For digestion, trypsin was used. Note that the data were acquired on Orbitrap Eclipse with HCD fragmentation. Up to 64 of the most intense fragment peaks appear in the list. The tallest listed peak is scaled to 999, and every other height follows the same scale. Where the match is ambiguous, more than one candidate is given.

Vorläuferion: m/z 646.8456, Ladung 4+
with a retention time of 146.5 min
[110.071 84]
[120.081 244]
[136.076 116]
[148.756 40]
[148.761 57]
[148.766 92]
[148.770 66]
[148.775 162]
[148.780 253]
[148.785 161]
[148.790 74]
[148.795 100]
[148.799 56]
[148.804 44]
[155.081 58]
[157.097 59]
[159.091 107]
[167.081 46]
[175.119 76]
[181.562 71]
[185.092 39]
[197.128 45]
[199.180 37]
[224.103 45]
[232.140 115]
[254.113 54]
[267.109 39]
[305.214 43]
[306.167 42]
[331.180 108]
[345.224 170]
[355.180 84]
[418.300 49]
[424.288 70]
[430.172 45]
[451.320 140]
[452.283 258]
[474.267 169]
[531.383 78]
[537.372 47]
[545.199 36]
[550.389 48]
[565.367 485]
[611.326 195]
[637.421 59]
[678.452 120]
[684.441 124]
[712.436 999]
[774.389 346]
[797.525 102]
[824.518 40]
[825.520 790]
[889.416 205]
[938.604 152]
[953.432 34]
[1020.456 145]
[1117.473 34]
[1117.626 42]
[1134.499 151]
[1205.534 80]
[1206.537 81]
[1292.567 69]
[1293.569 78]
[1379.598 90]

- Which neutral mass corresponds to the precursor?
  2583.353 Da, from (m/z − 1.00728) × 4.

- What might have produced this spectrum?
  (tmtpro)-FLFLLLGPSSANMDYHEIGR
How sure: secure
Other contenders: nothing close

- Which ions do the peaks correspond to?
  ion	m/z
b3+	712.44
b4+	825.52
b2+	565.37
y6+	774.39
b1+	452.28
imm. F	120.08
y7+	889.42
y5+	611.33
y3+	345.22
y4+	474.27
b5+	938.60
y9+	1134.50
y8+	1020.46
a3+	684.44
imm. Y	136.08
y2+	232.14
a4+	797.53
y12+	1379.60
imm. H	110.07
y10+ iso1	1206.54
y10+	1205.53
y11+ iso1	1293.57
y1+	175.12
a1+	424.29
y11+	1292.57
internal PS-CO	157.10
internal GP	155.08
a2+	537.37
internal PS-H2O	167.08
internal YHE	430.17
whole tag	305.21
y5++	306.17
internal PS	185.09
internal HE	267.11
internal DYHE	545.20
y9-NH3+	1117.47

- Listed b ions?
  b1, b2, b3, b4 and b5.

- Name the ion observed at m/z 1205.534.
  The ion y10+ gives the peak at m/z 1205.534; it corresponds to the last 10 residues (ANMDYHEIGR), charge 1+.

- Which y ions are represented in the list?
  y1, y2, y3, y4, y5, y6, y7, y8, y9, y10, y11 and y12.

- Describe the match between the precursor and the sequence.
  The calculated value is m/z 646.8443, and the resulting error is +2.0 ppm.